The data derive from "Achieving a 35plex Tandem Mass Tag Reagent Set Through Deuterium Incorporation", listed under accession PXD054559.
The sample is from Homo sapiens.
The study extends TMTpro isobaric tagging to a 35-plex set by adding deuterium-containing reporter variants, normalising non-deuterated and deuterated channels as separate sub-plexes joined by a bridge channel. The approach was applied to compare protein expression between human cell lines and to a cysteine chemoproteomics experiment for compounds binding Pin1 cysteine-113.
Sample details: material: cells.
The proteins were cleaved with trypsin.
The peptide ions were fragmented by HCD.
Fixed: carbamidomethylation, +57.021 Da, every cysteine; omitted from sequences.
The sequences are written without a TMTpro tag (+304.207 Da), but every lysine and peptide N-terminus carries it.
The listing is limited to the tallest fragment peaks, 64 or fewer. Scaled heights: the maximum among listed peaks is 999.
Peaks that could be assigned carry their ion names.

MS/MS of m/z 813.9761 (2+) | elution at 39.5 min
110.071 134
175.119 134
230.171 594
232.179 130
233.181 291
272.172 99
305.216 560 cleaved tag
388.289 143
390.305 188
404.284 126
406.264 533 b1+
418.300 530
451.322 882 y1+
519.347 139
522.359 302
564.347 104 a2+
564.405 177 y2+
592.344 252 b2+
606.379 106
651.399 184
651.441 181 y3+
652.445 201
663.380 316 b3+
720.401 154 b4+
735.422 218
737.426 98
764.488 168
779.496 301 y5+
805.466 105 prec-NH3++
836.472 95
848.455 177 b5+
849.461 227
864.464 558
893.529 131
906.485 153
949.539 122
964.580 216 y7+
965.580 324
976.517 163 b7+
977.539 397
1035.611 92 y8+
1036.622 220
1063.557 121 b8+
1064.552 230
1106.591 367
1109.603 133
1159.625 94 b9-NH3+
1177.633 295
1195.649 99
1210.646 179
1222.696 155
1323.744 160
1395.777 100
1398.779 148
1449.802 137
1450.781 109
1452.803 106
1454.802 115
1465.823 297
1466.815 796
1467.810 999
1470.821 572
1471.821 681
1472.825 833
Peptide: TWAGQGASLK
Estimated probability: 0.99
Formula: C61[13C]14H121N15[15N]4O20
Calculated mass: 1625.9386 Da
Measured neutral mass: 1625.938 Da